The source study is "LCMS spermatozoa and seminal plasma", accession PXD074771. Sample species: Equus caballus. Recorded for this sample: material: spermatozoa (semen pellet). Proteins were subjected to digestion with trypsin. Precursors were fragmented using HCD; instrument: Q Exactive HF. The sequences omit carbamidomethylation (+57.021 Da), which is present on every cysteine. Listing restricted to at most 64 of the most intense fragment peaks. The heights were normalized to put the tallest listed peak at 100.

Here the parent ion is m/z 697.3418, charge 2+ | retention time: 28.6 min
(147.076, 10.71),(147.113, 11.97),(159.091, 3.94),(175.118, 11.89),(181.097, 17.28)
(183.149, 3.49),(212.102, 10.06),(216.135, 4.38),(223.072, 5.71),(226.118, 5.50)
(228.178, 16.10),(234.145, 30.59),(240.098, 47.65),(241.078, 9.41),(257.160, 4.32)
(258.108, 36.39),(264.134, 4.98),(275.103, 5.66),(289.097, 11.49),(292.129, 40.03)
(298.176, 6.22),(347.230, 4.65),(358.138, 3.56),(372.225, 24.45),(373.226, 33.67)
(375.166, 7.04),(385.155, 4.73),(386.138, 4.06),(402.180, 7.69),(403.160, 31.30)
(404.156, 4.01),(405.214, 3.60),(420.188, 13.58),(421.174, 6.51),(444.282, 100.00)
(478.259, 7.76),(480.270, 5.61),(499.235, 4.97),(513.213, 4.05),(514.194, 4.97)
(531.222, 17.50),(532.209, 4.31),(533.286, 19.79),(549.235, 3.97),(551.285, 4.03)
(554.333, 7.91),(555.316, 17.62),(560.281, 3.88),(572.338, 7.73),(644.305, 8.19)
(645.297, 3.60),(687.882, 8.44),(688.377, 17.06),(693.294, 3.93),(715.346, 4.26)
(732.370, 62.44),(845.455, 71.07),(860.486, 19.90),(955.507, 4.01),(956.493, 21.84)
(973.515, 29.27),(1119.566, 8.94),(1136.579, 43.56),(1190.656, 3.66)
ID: EQYQLCQPLSK [99%]
Formula: C60H96N16O20S
Intensity explained: 72%
Bond coverage: 9 of 10
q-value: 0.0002
Observed mass: 1392.669 Da
Stretches of unproven order: E1-Q2
Fragment ions: 147.113 -> y1; 234.145 -> y2; 347.230 -> y3; 444.282 -> y4; 572.338 -> y5; 732.370 -> y6; 845.455 -> y7; 973.515 -> y8; 1136.579 -> y9; 258.108 -> b2; 421.174 -> b3; 549.235 -> b4; 216.135 -> y2-18; 554.333 -> y5-18; 555.316 -> y5-17; 715.346 -> y6-17; 955.507 -> y8-18; 956.493 -> y8-17; 478.259 -> y8-18^2+; 560.281 -> y9-17^2+; 240.098 -> b2-18; 241.078 -> b2-17; 403.160 -> b3-18; 531.222 -> b4-18; 532.209 -> b4-17; 644.305 -> b5-18; 226.118 -> internal QP; 264.134 -> internal QY-28; 289.097 -> internal CQ; 292.129 -> internal QY; 298.176 -> internal PLS; 402.180 -> internal QLC; 405.214 -> internal YQL; 420.188 -> internal QYQ; 499.235 -> internal LCQP